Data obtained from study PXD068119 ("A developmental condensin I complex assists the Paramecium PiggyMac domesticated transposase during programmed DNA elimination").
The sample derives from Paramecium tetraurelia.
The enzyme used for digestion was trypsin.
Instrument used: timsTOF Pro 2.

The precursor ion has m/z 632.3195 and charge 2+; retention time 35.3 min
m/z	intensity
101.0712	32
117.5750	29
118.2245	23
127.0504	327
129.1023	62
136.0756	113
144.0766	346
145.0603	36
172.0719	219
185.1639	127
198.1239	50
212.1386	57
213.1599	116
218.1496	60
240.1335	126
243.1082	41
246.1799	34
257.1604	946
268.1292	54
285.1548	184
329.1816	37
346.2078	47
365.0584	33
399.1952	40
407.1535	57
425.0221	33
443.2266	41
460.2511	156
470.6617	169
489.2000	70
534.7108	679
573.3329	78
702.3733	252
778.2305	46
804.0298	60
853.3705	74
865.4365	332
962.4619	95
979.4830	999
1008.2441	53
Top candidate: [+57.0215]-NINYELNQAK 85%; else something else 15%
Molecular formula: C54H86N16O19 | Mass error: -0.8 ppm | Cleavages seen: 8 of 9 | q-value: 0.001 | From protein: PiggyBac transposable element-derived protein domain-containing protein (GSPATT00012475001, A0D1N4) | Location: 393-402 | Protein's organism: Paramecium tetraurelia | Neutral mass: 1262.624 Da | Order not shown by the fragments: A9-K10
Peak identities:
- Imm-Q, 101.0712
- y1-H2O, 129.1023
- Imm-Y, 136.0756
- a1, 144.0766
- b1, 172.0719
- y2, 218.1496
- int NQ, 243.1082
- a2, 257.1604
- b2-NH3, 268.1292
- b2, 285.1548
- y3-NH3, 329.1816
- y3, 346.2078
- b3, 399.1952
- int NYE, 407.1535
- y4-NH3, 443.2266
- y4, 460.2511
- y5, 573.3329
- y6, 702.3733
- y7, 865.4365
- y8-NH3, 962.4619
- y8, 979.4830